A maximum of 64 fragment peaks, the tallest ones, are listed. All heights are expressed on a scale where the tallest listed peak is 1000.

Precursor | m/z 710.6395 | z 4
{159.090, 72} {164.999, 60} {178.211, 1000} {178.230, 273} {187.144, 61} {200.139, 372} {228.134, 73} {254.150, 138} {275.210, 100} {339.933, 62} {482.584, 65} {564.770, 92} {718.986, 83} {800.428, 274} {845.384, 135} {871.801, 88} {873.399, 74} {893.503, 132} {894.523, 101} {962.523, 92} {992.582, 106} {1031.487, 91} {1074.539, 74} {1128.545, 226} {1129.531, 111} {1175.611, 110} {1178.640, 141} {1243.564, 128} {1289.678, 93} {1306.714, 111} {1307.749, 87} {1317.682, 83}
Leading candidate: NITLPHLESQSLSIQWVYNILDKK
How sure: fairly high, 90%
Mods: none; Molecular formula: C130H207N33O38; Calculated monoisotopic mass: 2838.5280 Da; Mass error: +0.3 ppm; Explained intensity: 25%; Bond coverage: 6 of 23; From protein: m7GpppX diphosphatase (DCPS, Q96C86); Taxon: Homo sapiens; Observed mass: 2838.529 Da; Order taken from the database: N1-I2, T3-I14, Y18-D22
Labelled peaks: a2 at 200.139; y9 at 1178.640; y7 at 893.503; y10 at 1306.714; y8 at 992.582; y2 at 275.210; y10-NH3 at 1289.678; b2 at 228.134; imm. W at 159.090

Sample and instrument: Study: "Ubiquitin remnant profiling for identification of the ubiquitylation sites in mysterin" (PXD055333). Sample source (organism): Homo sapiens. Recorded for this sample: strain: HEK293T; material: cells; genotype: mysterin RING finger and RZ finger mutant (H4014N/H4509A) overexpression; extract: K-ε-GG ubiquitin remnant peptide enrichment. Proteins were subjected to digestion with trypsin. Instrument and fragmentation method: Orbitrap Fusion Lumos, HCD.